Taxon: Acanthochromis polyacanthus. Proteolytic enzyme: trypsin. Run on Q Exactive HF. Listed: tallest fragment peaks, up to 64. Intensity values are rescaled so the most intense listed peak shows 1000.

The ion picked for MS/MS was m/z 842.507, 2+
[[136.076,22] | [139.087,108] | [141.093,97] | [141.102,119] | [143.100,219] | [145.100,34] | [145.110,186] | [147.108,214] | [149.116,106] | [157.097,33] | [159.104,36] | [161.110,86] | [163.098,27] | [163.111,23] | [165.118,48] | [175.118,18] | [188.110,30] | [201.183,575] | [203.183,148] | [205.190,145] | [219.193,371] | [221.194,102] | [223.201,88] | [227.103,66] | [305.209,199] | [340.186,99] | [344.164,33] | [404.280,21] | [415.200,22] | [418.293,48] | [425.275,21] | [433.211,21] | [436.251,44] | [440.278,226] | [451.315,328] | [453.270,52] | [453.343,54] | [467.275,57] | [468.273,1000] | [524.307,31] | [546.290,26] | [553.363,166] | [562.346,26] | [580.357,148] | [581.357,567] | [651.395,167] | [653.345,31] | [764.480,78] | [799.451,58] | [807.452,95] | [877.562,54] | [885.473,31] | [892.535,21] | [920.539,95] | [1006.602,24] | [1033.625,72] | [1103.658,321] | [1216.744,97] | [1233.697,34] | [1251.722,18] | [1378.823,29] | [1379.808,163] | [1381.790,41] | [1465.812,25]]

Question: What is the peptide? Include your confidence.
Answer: [iTRAQ8plex]-YLPELLAEK[iTRAQ8plex]
Certainty: high, 99%
Next best: none found

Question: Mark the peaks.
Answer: 136.08 [Y immonium]; 227.10 [PE internal]; 305.21 [cleaved tag]; 340.19 [LPE internal]; 440.28 [a1]; 451.32 [y1]; 453.27 [LPEL internal]; 468.27 [b1]; 524.31 [PELLA internal]; 553.36 [a2]; 562.35 [y2-H2O]; 580.36 [y2]; 581.36 [b2]; 651.40 [y3]; 653.35 [PELLAE internal]; 764.48 [y4]; 807.45 [b4]; 877.56 [y5]; 892.54 [a5]; 920.54 [b5]; 1006.60 [y6]; 1033.63 [b6]; 1103.66 [y7]; 1216.74 [y8]; 1233.70 [b8]

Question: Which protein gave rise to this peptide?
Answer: KH domain-containing, RNA-binding, signal transduction-associated protein 1 (A0A3Q1GA28), residues 31 to 39 (shared; other genes: 1).